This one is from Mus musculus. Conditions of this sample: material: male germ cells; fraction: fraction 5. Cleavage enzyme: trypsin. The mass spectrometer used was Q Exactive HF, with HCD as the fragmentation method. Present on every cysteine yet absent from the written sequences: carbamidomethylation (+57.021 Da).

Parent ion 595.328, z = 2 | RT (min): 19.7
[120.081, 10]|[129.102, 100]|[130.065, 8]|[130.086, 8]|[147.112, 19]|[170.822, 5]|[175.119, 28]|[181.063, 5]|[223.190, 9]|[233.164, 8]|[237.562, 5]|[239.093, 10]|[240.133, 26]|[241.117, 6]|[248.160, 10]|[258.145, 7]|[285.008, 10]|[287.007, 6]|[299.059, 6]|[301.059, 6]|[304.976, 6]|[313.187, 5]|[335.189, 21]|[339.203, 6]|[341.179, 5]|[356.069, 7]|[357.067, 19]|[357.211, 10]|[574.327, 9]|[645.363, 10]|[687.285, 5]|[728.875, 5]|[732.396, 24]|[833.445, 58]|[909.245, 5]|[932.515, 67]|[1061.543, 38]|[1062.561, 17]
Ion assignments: 175.12 -> y1; 240.13 -> b2-H2O; 241.12 -> b2-NH3; 258.15 -> b2; 339.20 -> b3-H2O; 357.21 -> b3; 574.33 -> y5; 645.36 -> y6; 732.40 -> y7; 833.45 -> y8; 932.52 -> y9; 1061.54 -> y10
Assignment: KEVTSATNALR (confidence 0.99)
Modifications: none
Calculated monoisotopic mass: 1188.6463 Da
Backbone bonds with an ion: 7 of 10
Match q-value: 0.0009
Source protein: U1 small nuclear ribonucleoprotein A (Snrpa, Q62189)
Species: Mus musculus
Precursor neutral mass: 1188.641 Da
Termini: one end was not made by the enzyme
Order not shown by the fragments: T7-L10